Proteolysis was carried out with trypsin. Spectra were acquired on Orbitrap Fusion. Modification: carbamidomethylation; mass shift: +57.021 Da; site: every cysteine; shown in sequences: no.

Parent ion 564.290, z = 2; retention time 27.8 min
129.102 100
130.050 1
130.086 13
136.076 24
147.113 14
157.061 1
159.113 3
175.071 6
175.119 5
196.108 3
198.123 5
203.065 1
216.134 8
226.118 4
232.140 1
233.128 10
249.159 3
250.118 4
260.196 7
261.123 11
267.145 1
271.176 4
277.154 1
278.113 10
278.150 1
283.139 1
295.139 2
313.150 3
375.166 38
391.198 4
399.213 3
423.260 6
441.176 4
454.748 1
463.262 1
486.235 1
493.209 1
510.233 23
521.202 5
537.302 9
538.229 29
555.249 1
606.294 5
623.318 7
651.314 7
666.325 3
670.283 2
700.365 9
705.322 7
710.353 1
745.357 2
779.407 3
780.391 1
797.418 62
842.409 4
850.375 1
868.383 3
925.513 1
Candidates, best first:
  DSKPYNYIK (prob. 99%)
PTMs: none
Calculated mass: 1126.5659 Da
Matched intensity: 72%
Measured neutral mass: 1126.565 Da
Fragment matches: y1-H2O+ 129.10, y6+ 797.42, int(PYN) 375.17, int(PYNY) 538.23, immonium Y 136.08, y1+ 147.11, y1-NH3+ 130.09, y5+ 700.37, y4+ 537.30, int(PYNYI) 651.31, b6+ 705.32, y2+ 260.20, a2+ 175.07, y3+ 423.26, int(YNY) 441.18, int(NYI) 391.20, y6++ 399.21, b7+ 868.38, b3-H2O+ 313.15, b2+ 203.07, y6-NH3+ 780.39, b7-H2O+ 850.38, y7++ 463.26, y7-NH3++ 454.75, y7+ 925.51